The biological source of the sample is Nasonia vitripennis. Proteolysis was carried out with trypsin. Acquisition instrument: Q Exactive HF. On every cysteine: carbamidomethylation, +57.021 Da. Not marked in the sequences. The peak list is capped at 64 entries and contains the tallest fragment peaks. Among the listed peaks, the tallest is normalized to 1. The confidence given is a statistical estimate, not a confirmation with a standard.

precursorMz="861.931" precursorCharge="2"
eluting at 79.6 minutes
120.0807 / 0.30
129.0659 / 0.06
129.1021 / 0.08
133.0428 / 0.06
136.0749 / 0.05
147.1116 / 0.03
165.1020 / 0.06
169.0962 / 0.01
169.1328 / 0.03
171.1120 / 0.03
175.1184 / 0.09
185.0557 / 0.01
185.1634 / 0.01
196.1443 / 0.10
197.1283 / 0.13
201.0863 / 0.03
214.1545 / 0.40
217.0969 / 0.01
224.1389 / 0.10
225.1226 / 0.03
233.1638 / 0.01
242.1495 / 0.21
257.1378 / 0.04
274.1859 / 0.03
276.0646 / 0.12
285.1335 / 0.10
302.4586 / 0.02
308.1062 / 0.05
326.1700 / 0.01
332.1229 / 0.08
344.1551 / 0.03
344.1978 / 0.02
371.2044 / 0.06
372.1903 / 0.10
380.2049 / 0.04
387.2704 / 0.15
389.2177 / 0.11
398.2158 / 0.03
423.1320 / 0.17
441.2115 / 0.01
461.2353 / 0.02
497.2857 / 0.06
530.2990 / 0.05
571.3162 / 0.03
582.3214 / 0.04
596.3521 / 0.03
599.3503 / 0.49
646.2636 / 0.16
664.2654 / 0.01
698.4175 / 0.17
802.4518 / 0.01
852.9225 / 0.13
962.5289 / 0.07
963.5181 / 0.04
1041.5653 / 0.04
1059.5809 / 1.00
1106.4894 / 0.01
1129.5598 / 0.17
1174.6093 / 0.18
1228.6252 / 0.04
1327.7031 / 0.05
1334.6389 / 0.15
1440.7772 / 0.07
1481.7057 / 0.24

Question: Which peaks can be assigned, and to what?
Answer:
175.1184  y1 +R
274.1859  y2 +V
387.2704  y3 +L
599.3503  y5 +PD
698.4175  y6 +V
962.5289  y8 +TY
1059.5809  y9 +P
530.2990  y9^2+
1174.6093  y10 +D
1334.6389  y11 +C
1481.7057  y12 +F
242.1495  b2 +QI
389.2177  b3 +F
582.3214  y5-NH3
1041.5653  y9-H2O
224.1389  b2-H2O
225.1226  b2-NH3
371.2044  b3-H2O
372.1903  b3-NH3
646.2636  b5-H2O
1106.4894  b9-H2O
214.1545  a2
852.9225  prec-H2O^2+
169.1328  int VP-CO
197.1283  int VP
276.0646  int CD
308.1062  int FC
326.1700  int PDL
423.1320  int FCD
461.2353  int PTYV
120.0807  imm. F
133.0428  imm. C(cam)
136.0749  imm. Y

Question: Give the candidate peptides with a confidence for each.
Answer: QIFCDPTYVPDLVR (prob. 99%)

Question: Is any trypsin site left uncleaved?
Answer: No site was missed.